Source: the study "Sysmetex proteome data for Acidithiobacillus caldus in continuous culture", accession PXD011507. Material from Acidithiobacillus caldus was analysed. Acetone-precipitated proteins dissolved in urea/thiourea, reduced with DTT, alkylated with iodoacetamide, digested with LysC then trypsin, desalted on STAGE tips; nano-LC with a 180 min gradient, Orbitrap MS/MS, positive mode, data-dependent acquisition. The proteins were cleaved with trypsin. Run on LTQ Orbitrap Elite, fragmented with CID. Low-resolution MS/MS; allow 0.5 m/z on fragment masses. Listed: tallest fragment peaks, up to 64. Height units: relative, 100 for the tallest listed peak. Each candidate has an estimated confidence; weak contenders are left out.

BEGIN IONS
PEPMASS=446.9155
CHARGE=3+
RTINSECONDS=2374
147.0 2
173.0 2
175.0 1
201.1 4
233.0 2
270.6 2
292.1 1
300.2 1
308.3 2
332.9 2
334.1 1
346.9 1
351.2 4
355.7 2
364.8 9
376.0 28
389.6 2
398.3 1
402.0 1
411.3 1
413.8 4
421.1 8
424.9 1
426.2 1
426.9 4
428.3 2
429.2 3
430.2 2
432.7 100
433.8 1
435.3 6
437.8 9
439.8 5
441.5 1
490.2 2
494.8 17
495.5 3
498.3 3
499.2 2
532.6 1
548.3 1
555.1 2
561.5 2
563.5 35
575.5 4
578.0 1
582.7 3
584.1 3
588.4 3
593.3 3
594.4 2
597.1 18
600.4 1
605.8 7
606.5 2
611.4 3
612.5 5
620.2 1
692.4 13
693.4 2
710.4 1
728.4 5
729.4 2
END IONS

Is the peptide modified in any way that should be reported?
Yes. Mods: carbamylation on the N-terminus.

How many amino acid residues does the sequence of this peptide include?
11 amino acid residues.

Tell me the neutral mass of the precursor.
M = (m/z − 1.00728) × 3 = 1337.725 Da.

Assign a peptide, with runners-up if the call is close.
(+43.01)-GIHFIPQRAEK
Estimated confidence: 0.85
Competing matches: none found

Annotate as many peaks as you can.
{"b3": 351.2, "y6^2": 364.8, "y9^3": 376.0, "y7^2": 421.1, "y8^2": 494.8, "b4": 498.3, "y9^2": 563.5, "b5-18": 593.3, "b5-18 M+1": 594.4, "b10^2": 597.1, "b5": 611.4, "y6": 728.4, "y6 M+1": 729.4}